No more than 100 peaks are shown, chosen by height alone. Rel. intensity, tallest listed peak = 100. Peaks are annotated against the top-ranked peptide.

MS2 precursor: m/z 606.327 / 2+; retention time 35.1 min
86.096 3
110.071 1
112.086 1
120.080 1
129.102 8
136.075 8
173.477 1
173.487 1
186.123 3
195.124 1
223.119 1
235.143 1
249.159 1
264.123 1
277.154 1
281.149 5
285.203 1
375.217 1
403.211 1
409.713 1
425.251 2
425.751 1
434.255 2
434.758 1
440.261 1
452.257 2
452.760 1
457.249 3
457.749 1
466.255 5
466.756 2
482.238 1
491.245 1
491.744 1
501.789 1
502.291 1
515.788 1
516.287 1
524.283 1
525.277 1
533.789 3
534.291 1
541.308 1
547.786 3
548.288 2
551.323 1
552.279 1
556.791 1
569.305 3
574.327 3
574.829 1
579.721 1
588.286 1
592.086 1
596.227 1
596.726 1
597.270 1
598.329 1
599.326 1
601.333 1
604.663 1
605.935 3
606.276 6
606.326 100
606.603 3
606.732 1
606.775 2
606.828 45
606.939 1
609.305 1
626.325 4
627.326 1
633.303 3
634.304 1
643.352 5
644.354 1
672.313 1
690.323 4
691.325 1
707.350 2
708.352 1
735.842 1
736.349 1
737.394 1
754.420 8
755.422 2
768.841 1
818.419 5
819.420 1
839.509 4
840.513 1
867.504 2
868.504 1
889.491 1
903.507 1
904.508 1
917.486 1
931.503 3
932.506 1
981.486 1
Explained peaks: y2+ +YV at 281.149; b3+ +RM(+15.99)V at 403.211; b5+ +TE at 633.303; b6+ +G at 690.323; b7+ +K at 818.419; b7++ at 409.713; b8+ +I at 931.503; b8++ at 466.255; b9++ +Y at 547.786; b4-CH4SO+ at 440.261; b5-CH4SO+ at 569.305; b6-CH4SO+ at 626.325; b6-H2O+ at 672.313; b7-CH4SO+ at 754.420; b8-CH4SO+ at 867.504; b8-H2O++ at 457.249; a3+ at 375.217; a8+ at 903.507; precursor-CH4SO++ at 574.327; precursor++ at 606.326; Imm-L/I at 86.096; Imm-R-NH3 at 112.086; Imm-Y at 136.075; b8-H2O++ M+1 at 457.749; b8++ M+1 at 466.756; b9++ M+1 at 548.288; precursor-CH4SO++ M+1 at 574.829; b6-CH4SO+ M+1 at 627.326; b5+ M+1 at 634.304; b6+ M+1 at 691.325; b7-CH4SO+ M+1 at 755.422; b7+ M+1 at 819.420; b8-CH4SO+ M+1 at 868.504; a8+ M+1 at 904.508; b8+ M+1 at 932.506
What it could be:
- RM(+15.99)VTEGKIYV | 0.99
PTMs: oxidation on M2
Chemical formula: C53H90N14O16S
Explained intensity: 59%
Cleavages seen: 6 of 9
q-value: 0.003
Taxon: Homo sapiens
Neutral mass: 1210.639 Da

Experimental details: The biological material was derived from Homo sapiens. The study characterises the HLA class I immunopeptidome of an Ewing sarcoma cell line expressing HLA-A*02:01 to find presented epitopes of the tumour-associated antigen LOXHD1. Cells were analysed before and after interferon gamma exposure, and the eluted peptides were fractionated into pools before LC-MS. Experimental condition: run type: fraction series; strain: SK-N-MC expressing HLA-A*02:01; material: cells; health: Ewing sarcoma; treatment: interferon gamma; dose: 100 IU/mL; time: 24 h; extract: HLA class I peptides (bb7.2 immunoprecipitation); fraction: 8. Protease treatment was omitted before the peptides were measured. Acquisition: HCD on Orbitrap Fusion.